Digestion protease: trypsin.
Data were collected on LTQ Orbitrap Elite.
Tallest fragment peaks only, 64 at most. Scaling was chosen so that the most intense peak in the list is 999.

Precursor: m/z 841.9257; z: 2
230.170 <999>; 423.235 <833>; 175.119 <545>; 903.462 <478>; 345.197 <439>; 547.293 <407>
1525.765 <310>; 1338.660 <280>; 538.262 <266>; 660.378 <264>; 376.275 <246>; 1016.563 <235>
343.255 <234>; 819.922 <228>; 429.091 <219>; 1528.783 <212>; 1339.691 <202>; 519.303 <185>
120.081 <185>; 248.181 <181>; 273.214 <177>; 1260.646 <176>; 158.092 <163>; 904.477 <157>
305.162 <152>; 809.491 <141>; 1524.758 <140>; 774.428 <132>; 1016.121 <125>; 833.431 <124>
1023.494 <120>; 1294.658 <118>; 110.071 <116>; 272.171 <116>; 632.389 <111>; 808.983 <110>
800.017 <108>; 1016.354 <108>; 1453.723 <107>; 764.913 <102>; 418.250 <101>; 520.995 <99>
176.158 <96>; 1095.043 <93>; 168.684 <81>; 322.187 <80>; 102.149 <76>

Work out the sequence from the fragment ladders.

Precursor m/z 841.9257 at 2+ works out to 1681.837 Da neutral mass.

y-ion series, C-terminus onward, starting at 19.018 (water plus a proton):
y1 175.119: +156.101 = R
y2 322.187: +147.068 = F
y3 423.235: +101.048 = T
y4 538.262: +115.027 = D
y(n) 1338.660: +800.398 = residues not identified by this step
MH+ minus the last y ion: 344.18 = D with the terminal +229.16

b series, N-terminal residue first, counted from a proton (1.007):
b1 345.197: +344.190 = D with the terminal +229.16
b3 547.293: +202.096 = a gap that could be A + M, or T + T
b4 660.378: +113.085 = L/I
b5 774.428: +114.050 = N
b6 903.462: +129.034 = E

b 903.462 plus y 538.262 differs from the neutral mass plus two protons by 242.13 = a gap that could be E + L/I

The steps fix (tmt)-D{202.096}LNE{242.13}DTFR, where a mass stands for residues that they leave open. Each L may be isoleucine.

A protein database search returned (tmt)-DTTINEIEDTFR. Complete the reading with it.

TT weighs 202.095, for the gap of 202.096.
IE weighs 242.127, for the gap of 242.13.
The whole peptide comes to 1681.836 Da, against 1681.837 measured.

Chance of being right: 99%
Annotation: 230.170 = intact tag, 423.235 = y3, 175.119 = y1, 903.462 = b6, 345.197 = b1, 547.293 = b3, 1338.660 = y11, 538.262 = y4, 660.378 = b4, 519.303 = a3, 120.081 = immonium F, 158.092 = y1-NH3, 305.162 = y2-NH3, 774.428 = b5, 418.250 = a2, 322.187 = y2